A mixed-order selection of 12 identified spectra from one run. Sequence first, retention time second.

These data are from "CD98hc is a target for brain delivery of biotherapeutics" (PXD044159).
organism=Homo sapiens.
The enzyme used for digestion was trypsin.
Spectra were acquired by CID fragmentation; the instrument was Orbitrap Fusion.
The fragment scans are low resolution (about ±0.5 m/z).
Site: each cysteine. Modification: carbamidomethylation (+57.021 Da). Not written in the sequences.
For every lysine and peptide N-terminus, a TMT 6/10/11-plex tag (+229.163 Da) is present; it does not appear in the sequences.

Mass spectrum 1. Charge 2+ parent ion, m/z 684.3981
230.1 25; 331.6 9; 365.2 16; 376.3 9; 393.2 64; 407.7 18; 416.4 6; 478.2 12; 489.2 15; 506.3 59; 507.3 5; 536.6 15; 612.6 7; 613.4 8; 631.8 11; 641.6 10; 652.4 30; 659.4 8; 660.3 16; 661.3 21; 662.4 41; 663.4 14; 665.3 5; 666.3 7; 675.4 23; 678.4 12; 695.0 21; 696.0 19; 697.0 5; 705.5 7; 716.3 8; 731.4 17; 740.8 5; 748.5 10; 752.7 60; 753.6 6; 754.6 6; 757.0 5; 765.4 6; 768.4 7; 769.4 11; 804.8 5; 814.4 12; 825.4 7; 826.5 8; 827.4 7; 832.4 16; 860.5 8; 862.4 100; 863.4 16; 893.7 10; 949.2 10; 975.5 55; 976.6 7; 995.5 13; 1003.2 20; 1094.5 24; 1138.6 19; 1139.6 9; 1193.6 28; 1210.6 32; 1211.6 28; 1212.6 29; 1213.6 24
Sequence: YLPQTYVVR, very high, 99%
Annotated peaks: 365.2: a1, 393.2: b1, 478.2: a2, 506.3: b2, 507.3: b2 13C, 675.4: precursor-H2O^2, 731.4: b4, 765.4: y6, 814.4: b5-H2O, 832.4: b5, 862.4: y7, 863.4: y7 13C, 975.5: y8, 976.6: y8 13C, 995.5: b6, 1094.5: b7, 1193.6: b8
Eluted at 75.5 min

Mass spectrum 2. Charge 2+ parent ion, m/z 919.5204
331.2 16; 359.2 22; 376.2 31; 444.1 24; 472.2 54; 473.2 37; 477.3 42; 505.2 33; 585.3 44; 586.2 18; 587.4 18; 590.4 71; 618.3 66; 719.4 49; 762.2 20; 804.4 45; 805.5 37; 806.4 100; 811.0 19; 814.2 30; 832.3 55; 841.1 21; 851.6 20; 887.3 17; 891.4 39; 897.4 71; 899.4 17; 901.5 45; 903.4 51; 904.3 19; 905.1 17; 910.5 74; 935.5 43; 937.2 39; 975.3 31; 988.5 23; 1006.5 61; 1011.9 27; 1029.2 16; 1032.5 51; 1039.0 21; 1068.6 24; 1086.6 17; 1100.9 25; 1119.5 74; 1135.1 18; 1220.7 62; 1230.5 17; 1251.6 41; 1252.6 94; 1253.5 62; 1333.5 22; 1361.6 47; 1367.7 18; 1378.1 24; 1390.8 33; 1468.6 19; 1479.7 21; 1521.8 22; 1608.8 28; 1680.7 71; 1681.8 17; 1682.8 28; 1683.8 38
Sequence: SMGLTLAESELTK, very high, 99%
Annotated peaks: 359.2: y1-NH3, 376.2: y1, 477.3: y2, 505.2: b3, 590.4: y3, 618.3: b4, 719.4: y4, 806.4: y5, 832.3: b6, 903.4: b7, 904.3: b7 13C, 910.5: precursor-H2O^2, 935.5: y6, 988.5: y7-H2O, 1006.5: y7, 1032.5: b8, 1119.5: y8 or b9, 1220.7: y9, 1230.5: b10-H2O, 1361.6: b11, 1390.8: y11, 1521.8: y12
Eluted at 120.3 min

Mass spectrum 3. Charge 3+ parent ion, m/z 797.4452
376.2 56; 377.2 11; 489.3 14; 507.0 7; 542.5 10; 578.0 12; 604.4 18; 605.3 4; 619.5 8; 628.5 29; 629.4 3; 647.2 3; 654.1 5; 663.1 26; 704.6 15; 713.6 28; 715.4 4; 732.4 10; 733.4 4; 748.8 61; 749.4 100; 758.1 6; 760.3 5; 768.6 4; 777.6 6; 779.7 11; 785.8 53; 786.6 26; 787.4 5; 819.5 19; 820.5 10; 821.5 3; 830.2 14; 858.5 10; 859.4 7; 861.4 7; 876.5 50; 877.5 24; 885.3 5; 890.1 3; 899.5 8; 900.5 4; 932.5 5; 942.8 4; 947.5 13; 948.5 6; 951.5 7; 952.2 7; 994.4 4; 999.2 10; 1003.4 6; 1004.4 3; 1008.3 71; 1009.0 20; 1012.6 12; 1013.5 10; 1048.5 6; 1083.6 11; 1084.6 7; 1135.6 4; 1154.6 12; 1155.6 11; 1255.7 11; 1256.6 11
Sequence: DELQALLAATSTAGSQDIK, very high, 99%
Annotated peaks: 376.2: y1, 377.2: y1 13C, 489.3: y2, 542.5: b8^2, 578.0: b9^2, 604.4: y3, 605.3: y3 13C, 628.5: b10^2, 663.1: b11-H2O^2, 713.6: b12-H2O^2, 732.4: y4, 733.4: y4 13C, 748.8: b13-H2O^2, 758.1: b13^2, 777.6: b14-H2O^2, 819.5: y5, 820.5: y5 13C, 830.2: b15^2, 858.5: y6-H2O, 859.4: y6-H2O 13C, 876.5: y6, 877.5: y6 13C, 899.5: b6, 900.5: b6 13C, 947.5: y7, 948.5: y7 13C, 951.5: b17^2, 999.2: b18-H2O^2, 1008.3: b18^2, 1012.6: b7, 1048.5: y8, 1083.6: b8, 1084.6: b8 13C, 1135.6: y9, 1154.6: b9, 1155.6: b9 13C, 1255.7: b10
Eluted at 164.7 min

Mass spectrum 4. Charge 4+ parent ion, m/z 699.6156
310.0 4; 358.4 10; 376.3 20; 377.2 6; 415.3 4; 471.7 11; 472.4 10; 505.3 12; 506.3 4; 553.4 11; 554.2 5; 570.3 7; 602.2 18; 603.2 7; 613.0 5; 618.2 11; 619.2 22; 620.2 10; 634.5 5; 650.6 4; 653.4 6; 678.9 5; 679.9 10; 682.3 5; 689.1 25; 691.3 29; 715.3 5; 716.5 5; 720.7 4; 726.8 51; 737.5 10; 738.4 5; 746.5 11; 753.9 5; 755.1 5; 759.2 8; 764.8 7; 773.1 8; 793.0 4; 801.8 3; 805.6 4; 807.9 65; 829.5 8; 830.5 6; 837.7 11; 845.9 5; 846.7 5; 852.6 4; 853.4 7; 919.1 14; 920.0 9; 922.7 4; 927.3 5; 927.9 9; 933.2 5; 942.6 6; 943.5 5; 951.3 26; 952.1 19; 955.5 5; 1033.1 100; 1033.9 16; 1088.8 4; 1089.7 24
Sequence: NILMQLYEANSEHAGYLNEK, very high, 99%
Annotated peaks: 376.3: y1, 377.2: y1 13C, 505.3: y2, 506.3: y2 13C, 553.4: b7^2 or b3-NH3, 570.3: b3, 602.2: y3-NH3, 603.2: y3-NH3 13C, 619.2: y3, 620.2: y3 13C, 679.9: y10-H2O^2, 689.1: y10^2, 715.3: y4-NH3, 753.9: b11^2, 829.5: b5, 845.9: y13^2, 927.9: y14^2, 942.6: b6, 951.3: b15^2
Eluted at 145.0 min

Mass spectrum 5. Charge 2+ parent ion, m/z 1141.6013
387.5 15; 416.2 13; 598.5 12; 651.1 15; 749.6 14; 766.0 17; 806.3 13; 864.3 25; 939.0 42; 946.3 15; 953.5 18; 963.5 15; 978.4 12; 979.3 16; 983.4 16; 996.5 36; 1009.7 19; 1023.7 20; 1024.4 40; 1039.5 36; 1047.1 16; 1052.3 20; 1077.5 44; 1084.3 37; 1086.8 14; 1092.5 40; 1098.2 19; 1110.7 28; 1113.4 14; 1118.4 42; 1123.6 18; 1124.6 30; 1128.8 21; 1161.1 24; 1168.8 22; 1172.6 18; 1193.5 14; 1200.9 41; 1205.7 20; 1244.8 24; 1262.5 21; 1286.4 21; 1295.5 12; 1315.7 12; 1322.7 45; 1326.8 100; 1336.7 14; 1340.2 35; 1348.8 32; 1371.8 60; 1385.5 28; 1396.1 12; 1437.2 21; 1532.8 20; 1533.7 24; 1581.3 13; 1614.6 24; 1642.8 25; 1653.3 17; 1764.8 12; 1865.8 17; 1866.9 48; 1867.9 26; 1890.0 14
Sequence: SVPGYNVMILDDNMQK, very high, 99%
Annotated peaks: 416.2: b2, 864.3: y5, 946.3: b7, 979.3: y6, 983.4: y15^2, 1077.5: b8, 1092.5: y7, 1172.6: b9-H2O, 1205.7: y8, 1336.7: y9, 1533.7: b12, 1866.9: y14, 1867.9: y14 13C
Eluted at 130.6 min

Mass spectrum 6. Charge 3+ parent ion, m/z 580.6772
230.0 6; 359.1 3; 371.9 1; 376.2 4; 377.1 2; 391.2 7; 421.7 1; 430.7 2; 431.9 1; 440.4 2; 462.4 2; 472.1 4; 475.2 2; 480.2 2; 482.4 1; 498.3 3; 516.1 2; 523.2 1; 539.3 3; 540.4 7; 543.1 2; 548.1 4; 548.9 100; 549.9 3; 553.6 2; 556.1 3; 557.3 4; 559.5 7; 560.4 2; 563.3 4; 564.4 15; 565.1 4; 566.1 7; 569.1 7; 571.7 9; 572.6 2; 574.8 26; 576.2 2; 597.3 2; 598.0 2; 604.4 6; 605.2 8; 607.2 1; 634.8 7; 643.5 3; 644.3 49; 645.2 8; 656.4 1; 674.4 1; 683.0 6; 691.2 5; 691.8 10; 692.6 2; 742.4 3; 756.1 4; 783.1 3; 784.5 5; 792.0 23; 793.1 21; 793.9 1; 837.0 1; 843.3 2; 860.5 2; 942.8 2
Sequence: ELGDHVTNLRK, very high, 99%
Annotated peaks: 376.2: y1, 391.2: b5^2, 430.7: y5^2, 472.1: b2, 548.1: b8^2, 548.9: y7^2, 574.8: precursor-H2O^3, 634.8: y9^2, 644.3: b4, 691.8: y10^2, 742.4: y4-NH3, 860.5: y5
Eluted at 34.9 min

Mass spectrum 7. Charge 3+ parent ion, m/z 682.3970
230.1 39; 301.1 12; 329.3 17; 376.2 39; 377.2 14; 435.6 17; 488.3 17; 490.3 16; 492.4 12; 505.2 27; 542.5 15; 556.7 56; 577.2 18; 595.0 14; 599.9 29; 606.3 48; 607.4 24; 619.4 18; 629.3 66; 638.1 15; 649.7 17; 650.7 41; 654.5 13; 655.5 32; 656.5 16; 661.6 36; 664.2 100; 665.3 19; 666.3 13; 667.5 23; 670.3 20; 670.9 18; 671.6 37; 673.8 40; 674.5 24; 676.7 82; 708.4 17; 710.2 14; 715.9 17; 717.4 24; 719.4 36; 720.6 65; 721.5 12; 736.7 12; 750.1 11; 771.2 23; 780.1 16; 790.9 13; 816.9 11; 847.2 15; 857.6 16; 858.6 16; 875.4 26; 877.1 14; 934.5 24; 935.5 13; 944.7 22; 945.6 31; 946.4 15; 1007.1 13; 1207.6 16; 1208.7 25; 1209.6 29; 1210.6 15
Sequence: RNQELLQSQLTEK, very high, 99%
Annotated peaks: 376.2: y1, 377.2: y1 13C, 488.3: y2-NH3, 492.4: b6^2, 505.2: y2, 556.7: b7^2, 599.9: b8^2, 606.3: y3, 607.4: y3 13C, 664.2: b9^2, 676.7: precursor-H2O^3, 719.4: y4, 720.6: b10^2, 771.2: b11^2, 934.5: y6, 935.5: y6 13C
Eluted at 50.6 min

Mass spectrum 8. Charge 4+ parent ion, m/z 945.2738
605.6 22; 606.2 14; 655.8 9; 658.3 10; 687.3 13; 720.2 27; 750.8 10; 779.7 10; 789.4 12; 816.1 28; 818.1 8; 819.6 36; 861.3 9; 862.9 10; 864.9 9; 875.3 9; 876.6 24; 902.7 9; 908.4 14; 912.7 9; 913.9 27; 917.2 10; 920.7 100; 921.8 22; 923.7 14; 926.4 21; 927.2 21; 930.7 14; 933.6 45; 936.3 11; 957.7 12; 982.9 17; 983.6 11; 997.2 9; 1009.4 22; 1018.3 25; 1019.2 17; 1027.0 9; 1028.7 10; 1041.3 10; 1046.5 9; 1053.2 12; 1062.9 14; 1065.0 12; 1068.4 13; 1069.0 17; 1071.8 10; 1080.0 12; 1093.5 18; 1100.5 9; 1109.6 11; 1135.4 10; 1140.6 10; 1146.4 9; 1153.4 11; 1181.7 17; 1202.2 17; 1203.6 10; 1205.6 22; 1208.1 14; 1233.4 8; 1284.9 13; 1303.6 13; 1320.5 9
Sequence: KPEQVVALDAQNIVAVSCGEAHTLALNDK, very high, 98%
Annotated peaks: 789.4: y5, 819.6: b11^2, 876.6: b12^2, 902.7: y6, 957.7: y16^2, 982.9: b14^2, 1018.3: b15^2, 1140.6: y8
Eluted at 146.4 min

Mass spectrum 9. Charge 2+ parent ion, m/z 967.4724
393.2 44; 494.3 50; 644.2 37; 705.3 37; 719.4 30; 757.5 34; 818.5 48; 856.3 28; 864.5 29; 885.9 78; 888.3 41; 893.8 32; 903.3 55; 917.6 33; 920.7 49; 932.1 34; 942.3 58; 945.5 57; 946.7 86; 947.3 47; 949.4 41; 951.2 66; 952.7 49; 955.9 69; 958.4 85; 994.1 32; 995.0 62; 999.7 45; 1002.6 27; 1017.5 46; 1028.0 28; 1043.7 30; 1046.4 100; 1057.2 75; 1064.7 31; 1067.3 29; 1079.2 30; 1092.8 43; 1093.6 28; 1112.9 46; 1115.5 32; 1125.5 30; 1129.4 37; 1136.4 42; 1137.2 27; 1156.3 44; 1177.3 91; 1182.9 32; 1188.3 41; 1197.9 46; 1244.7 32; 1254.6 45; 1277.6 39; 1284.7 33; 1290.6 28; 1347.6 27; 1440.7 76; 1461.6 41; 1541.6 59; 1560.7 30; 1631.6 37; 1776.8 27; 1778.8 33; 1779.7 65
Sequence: YTYMEEMLGNVAGAR, very high, 99%
Annotated peaks: 393.2: b1, 494.3: b2, 644.2: y7, 757.5: y8, 888.3: y9, 958.4: precursor-H2O^2, 1017.5: y10, 1046.4: b6, 1277.6: y12, 1290.6: b8, 1347.6: b9, 1440.7: y13, 1461.6: b10, 1541.6: y14, 1560.7: b11
Eluted at 149.7 min

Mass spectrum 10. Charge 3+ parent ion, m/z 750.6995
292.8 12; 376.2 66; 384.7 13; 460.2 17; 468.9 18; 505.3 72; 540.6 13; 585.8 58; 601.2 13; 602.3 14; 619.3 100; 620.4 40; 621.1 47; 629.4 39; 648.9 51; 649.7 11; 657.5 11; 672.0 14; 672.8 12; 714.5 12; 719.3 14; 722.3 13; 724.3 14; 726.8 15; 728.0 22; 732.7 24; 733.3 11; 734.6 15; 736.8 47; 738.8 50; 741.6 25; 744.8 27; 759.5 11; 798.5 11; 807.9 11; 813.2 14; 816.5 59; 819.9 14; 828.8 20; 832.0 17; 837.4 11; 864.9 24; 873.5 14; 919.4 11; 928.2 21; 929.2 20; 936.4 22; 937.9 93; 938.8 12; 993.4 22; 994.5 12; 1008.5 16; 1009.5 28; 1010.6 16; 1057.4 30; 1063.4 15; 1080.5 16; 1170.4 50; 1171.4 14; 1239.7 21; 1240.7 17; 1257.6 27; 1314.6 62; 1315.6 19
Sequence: FSSDFDELSGWMNEK, very high, 99%
Annotated peaks: 376.2: y1, 468.9: y5^2, 505.3: y2, 540.6: y7^2, 585.8: b8^2, 602.3: y3-NH3, 619.3: y3, 620.4: y3 13C, 629.4: b9^2, 648.9: b10-H2O^2, 719.3: y10^2, 733.3: y4-NH3, 744.8: precursor-H2O^3, 816.5: b12^2, 873.5: b13^2, 919.4: y5-NH3, 936.4: y5, 937.9: b14^2 or y14^2, 993.4: y6, 994.5: y6 13C, 1057.4: b7, 1080.5: y7, 1170.4: b8, 1171.4: b8 13C, 1257.6: b9, 1314.6: b10, 1315.6: b10 13C
Eluted at 170.0 min

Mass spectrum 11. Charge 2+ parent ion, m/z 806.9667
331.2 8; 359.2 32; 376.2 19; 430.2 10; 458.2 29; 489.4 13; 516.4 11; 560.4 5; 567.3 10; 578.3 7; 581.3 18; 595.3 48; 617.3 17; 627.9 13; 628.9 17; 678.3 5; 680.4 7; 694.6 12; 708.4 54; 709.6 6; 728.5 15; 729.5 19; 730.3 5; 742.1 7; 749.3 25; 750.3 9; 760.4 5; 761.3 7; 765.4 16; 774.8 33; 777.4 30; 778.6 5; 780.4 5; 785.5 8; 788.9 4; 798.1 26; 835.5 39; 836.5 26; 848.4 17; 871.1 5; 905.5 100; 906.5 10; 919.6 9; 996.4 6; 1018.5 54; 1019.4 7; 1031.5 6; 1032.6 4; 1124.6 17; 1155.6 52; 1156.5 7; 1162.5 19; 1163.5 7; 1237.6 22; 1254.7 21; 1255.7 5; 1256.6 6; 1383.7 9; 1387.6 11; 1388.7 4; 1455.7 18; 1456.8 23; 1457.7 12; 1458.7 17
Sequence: EVHLGACGALK, very high, 99%
Annotated peaks: 331.2: a1, 359.2: b1, 376.2: y1, 430.2: a2, 458.2: b2, 489.4: y2, 560.4: y3, 567.3: a3, 595.3: b3, 617.3: y4, 627.9: y10^2, 680.4: a4, 708.4: b4, 709.6: b4 13C, 760.4: y5-NH3, 765.4: b5, 777.4: y5, 778.6: y5 13C, 798.1: precursor-H2O^2, 836.5: b6, 848.4: y6, 905.5: y7, 906.5: y7 13C, 996.4: b7, 1018.5: y8, 1019.4: y8 13C, 1124.6: b9, 1155.6: y9, 1156.5: y9 13C, 1237.6: b10, 1254.7: y10, 1255.7: y10 13C
Eluted at 51.0 min

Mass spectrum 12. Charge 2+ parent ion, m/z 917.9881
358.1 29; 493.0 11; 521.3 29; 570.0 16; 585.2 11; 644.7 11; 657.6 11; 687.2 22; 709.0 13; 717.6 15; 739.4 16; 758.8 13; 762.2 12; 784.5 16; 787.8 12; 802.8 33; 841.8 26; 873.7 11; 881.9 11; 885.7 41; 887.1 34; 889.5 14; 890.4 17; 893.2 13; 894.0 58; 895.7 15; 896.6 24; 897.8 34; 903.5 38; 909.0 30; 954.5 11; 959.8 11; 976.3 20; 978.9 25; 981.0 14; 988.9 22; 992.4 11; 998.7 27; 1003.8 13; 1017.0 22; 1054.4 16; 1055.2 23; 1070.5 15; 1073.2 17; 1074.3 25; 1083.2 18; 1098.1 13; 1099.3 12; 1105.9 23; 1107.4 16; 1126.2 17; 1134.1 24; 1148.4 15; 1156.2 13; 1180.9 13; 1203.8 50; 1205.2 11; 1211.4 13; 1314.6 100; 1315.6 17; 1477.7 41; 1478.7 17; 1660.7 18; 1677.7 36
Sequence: QYPGSWAEGTLQLR, high, 95%
Annotated peaks: 358.1: b1, 521.3: b2, 687.2: y6, 739.4: y13^2, 762.2: b5, 909.0: precursor-H2O^2, 1148.4: b8, 1314.6: y12, 1315.6: y12 13C, 1477.7: y13, 1478.7: y13 13C, 1660.7: b13
Eluted at 104.7 min